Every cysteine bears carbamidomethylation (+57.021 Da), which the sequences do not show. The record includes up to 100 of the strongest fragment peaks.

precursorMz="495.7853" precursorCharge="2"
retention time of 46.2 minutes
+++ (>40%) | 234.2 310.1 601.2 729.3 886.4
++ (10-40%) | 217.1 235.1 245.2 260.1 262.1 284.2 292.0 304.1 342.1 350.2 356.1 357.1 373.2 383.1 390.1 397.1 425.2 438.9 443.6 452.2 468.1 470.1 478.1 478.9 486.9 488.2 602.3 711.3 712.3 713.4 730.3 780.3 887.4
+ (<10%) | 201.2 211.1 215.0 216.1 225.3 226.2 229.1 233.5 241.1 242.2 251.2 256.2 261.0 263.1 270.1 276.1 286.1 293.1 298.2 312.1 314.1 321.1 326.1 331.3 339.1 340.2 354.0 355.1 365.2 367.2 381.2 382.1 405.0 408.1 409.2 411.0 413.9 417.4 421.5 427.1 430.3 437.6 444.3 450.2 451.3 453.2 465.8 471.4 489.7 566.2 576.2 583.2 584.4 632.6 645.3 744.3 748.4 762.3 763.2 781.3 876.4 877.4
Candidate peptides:
1. NFQLDLIK (almost certain, 99%)
Modifications: none
Bonds covered: 6 of 7
Organism: Bacillus subtilis
Order taken from the database: I7-K8
Explained peaks:
mz,ion
234.2,a2
729.3,y6
601.2,y5
730.3,y6 13C
262.1,b2
488.2,y4
373.2,y3
260.1,y2
486.9,p-H2O++
602.3,y5 13C
390.1,b3
876.4,y7
242.2,y2-H2O

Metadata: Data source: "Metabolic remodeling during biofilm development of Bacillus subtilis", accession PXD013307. Sample species: Bacillus subtilis subsp. subtilis NCIB 3610 = ATCC 6051 = DSM 10. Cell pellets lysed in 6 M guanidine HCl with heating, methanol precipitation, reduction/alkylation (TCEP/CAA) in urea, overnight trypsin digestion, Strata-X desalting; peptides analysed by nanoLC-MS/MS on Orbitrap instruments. The sample was digested using trypsin. Peptides were fragmented with HCD. The fragment scans are low resolution (about ±0.5 m/z).